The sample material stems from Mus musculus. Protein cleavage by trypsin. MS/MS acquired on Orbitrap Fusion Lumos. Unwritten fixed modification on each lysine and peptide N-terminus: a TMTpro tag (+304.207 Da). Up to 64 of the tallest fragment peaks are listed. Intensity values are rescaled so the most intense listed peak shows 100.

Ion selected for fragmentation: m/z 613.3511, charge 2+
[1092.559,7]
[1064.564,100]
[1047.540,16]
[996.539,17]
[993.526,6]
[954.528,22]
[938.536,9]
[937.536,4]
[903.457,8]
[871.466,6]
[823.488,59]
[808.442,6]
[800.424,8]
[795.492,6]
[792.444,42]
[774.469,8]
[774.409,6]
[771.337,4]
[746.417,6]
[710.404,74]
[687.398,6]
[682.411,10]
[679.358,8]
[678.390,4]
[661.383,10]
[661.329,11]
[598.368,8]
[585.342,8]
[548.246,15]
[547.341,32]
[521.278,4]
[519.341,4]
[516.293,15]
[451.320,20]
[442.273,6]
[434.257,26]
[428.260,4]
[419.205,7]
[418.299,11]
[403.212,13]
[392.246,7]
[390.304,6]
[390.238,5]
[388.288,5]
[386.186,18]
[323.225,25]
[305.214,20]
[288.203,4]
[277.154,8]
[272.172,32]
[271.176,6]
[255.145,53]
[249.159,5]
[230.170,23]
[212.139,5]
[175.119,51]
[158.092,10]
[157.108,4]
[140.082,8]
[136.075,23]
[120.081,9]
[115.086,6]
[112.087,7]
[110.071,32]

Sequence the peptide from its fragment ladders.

Taking the precursor at m/z 613.3511 with its charge of 2+, we get a neutral mass of 1224.688 Da.

Series: y; read from: C-terminus; start: water plus a proton (19.018):
y1 175.119: +156.101 = R
y2 272.172: +97.053 = P
y3 403.212: +131.040 = M
y4 516.293: +113.081 = L/I
y5 679.358: +163.065 = Y
y6 792.444: +113.086 = L/I
How far from the last y ion to MH+? 433.25 = E with the terminal +304.21

b series | from N-terminus | start H+ (1.007):
b1 434.257: +433.250 = E with the terminal +304.21
b2 547.341: +113.084 = L/I
b3 710.404: +163.063 = Y
b4 823.488: +113.084 = L/I
b5 954.528: +131.040 = M
Step from the last b ion to MH+ less water: 253.16 = perhaps P + R (order unknown)

With a calculated mass of 1224.686 Da, ELYIMPR is the matched peptide. Note that the steps do not separate L from I.

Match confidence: very strong
Peak annotations: 710.404 b(3), 823.488 b(4), 255.145 y(2)-NH3, 175.119 y(1), 792.444 y(6), 272.172 y(2), 547.341 b(2), 434.257 b(1), 136.075 imm(Y), 954.528 b(5), 305.214 tag ion, 386.186 y(3)-NH3, 516.293 y(4), 403.212 y(3), 682.411 a(3), 158.092 y(1)-NH3, 277.154 int LY, 679.358 y(5), 112.087 imm(R-NH3), 795.492 a(4), 249.159 int LY-CO, 390.238 int LYI, 157.108 y(1)-H2O, 519.341 a(2), 521.278 int LYIM